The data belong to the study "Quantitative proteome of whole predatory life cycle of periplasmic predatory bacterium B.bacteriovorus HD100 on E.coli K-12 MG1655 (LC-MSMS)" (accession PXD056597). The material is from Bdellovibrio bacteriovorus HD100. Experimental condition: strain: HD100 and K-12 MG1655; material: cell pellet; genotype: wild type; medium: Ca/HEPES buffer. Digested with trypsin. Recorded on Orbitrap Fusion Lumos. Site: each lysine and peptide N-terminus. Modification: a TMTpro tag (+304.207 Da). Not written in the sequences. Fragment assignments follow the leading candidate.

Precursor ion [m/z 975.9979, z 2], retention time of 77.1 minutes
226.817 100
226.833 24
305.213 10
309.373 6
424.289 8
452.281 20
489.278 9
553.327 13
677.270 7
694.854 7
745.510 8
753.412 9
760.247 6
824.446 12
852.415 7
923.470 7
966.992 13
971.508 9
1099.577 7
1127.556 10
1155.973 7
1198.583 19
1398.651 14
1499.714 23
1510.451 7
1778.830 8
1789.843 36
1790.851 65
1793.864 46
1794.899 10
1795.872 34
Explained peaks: 489.28 = y4; 852.42 = y7; 1127.56 = y9; 1198.58 = y10; 1398.65 = y12; 1499.71 = y13; 452.28 = b1; 553.33 = b2; 753.41 = b4; 824.45 = b5; 971.51 = b6; 1099.58 = b7; 424.29 = a1; 966.99 = precursor-H2O^2+; 305.21 = whole tag
Top candidate: FTAEAFQFSETNVR
Posterior probability: 99%
Elemental formula: C82[13C]7H132N20[15N]2O27
Backbone bonds with an ion: 7 of 13
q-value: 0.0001
Organism: Bdellovibrio bacteriovorus
Measured neutral mass: 1949.981 Da
Order not fixed by the main ion series: A3-E4, F8-E10, T11-R14